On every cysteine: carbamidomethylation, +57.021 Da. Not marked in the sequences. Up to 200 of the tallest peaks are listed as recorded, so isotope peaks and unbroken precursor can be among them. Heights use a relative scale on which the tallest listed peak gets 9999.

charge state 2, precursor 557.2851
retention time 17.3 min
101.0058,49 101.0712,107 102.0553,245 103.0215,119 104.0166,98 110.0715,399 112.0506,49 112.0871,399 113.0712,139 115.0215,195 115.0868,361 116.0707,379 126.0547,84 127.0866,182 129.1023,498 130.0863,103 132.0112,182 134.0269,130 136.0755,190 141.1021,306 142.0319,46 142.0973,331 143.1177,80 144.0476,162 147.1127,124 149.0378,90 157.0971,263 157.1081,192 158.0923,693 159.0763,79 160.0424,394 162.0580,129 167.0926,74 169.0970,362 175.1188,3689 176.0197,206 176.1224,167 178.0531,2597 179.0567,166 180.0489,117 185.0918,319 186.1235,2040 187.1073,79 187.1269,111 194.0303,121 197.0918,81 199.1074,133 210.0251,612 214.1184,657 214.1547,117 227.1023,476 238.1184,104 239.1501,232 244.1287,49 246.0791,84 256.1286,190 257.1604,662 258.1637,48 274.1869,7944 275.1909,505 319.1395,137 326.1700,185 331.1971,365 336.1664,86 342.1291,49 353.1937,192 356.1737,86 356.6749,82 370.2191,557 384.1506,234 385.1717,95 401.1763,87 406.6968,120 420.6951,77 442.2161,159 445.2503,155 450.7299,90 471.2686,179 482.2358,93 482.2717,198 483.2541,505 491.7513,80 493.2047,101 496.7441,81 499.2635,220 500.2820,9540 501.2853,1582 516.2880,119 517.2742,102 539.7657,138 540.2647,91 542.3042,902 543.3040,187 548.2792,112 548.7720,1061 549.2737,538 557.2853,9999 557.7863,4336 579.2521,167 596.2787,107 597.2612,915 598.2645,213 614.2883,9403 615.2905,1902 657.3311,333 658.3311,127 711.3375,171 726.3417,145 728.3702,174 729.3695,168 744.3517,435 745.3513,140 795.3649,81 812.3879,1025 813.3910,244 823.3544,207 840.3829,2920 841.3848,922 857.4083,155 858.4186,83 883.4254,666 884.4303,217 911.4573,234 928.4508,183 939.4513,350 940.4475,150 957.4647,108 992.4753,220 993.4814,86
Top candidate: NVREDPEVR, firm
Chemical formula: C45H76N16O17 | Theoretical neutral mass: 1112.5574 Da | Error: -1.6 ppm | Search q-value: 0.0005 | Residues the ladder does not order: N1-V2
Marked peaks:
| m/z | ion |
|---|---|
| 102.0553 | Imm-E |
| 112.0871 | Imm-R-NH3 |
| 157.1081 | y1-H2O |
| 158.0923 | y1-NH3 |
| 175.1188 | y1 |
| 176.1224 | y1 isotope |
| 186.1235 | a2 |
| 187.1269 | a2 isotope |
| 197.0918 | b2-NH3 |
| 199.1074 | PE-CO internal |
| 214.1184 | b2 |
| 227.1023 | PE internal |
| 257.1604 | y2-NH3 |
| 258.1637 | y2-NH3 isotope |
| 274.1869 | y2 |
| 275.1909 | y2 isotope |
| 326.1700 | PEV internal |
| 342.1291 | EDP internal |
| 353.1937 | b3-NH3 |
| 356.1737 | b6 2+ |
| 370.2191 | b3 |
| 401.1763 | RED internal |
| 420.6951 | b7 2+ |
| 442.2161 | y7-NH3 2+ |
| 450.7299 | y7 2+ |
| 471.2686 | a4 |
| 482.2358 | b4-NH3 |
| 482.2717 | y4-H2O |
| 483.2541 | y4-NH3 |
| 491.7513 | y8-NH3 2+ |
| 499.2635 | b4 |
| 500.2820 | y4 |
| 501.2853 | y4 isotope |
| 548.2792 | prec-H2O 2+ |
| 548.7720 | prec-NH3 2+ |
| 549.2737 | prec-NH3 2+ isotope |
| 557.2853 | prec 2+ |
| 557.7863 | prec 2+ isotope |
| 596.2787 | b5-H2O |
| 597.2612 | b5-NH3 |
| 598.2645 | b5-NH3 isotope |
| 614.2883 | b5 |
| 615.2905 | b5 isotope |
| 711.3375 | b6 |
| 726.3417 | y6-H2O |
| 744.3517 | y6 |
| 745.3513 | y6 isotope |
| 812.3879 | a7 |
| 813.3910 | a7 isotope |
| 823.3544 | b7-NH3 |
| 840.3829 | b7 |
| 841.3848 | b7 isotope |
| 883.4254 | y7-NH3 |
| 884.4303 | y7-NH3 isotope |
| 911.4573 | a8 |
| 939.4513 | b8 |
| 940.4475 | b8 isotope |

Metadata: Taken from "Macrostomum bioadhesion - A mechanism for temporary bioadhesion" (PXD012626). The material is from Macrostomum lignano. The sample: strain: DV1; material: adhesive footprints. enzyme=trypsin. Which instrument and fragmentation? Q Exactive and HCD.